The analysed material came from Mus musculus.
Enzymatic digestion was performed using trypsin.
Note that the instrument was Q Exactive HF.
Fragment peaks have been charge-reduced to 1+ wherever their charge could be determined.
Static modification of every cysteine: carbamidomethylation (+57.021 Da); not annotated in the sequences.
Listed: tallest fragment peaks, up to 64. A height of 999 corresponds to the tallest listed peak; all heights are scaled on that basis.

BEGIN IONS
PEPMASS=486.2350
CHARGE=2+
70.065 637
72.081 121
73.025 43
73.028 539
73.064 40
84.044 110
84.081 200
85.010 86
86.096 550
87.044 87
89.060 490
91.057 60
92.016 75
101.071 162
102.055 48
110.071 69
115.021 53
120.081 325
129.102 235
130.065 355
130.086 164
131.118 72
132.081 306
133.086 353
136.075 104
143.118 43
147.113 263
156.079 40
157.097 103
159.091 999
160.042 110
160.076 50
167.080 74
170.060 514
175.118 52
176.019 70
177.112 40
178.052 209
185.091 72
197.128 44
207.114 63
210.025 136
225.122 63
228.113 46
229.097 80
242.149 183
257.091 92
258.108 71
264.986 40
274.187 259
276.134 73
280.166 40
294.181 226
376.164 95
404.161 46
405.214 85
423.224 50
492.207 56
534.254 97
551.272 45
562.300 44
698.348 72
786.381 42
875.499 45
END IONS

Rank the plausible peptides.
WSFQEFK
Chance of being right: 99%
Close rivals: none close

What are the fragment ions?
84.044: imm(E-H2O); 84.081: imm(K-NH3); 101.071: imm(Q); 102.055: imm(E); 120.081: imm(F); 129.102: y1-H2O; 130.086: y1-NH3; 147.113: y1; 159.091: imm(W); 294.181: y2; 405.214: y3-H2O; 423.224: y3; 492.207: SFQE internal; 534.254: y4-NH3; 698.348: y5

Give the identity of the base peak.
That's imm(W) at m/z 159.091, in other words the immonium ion of tryptophan.

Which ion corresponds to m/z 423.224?
m/z 423.224 is labelled y3, which refers to the last 3 residues (EFK), charge 1+.

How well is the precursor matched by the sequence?
The theoretical m/z is 486.2347, which gives an error of +0.6 ppm.

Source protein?
Centrosomal protein of 72 kDa (Cep72, Q9D3R3), residues 621 to 627.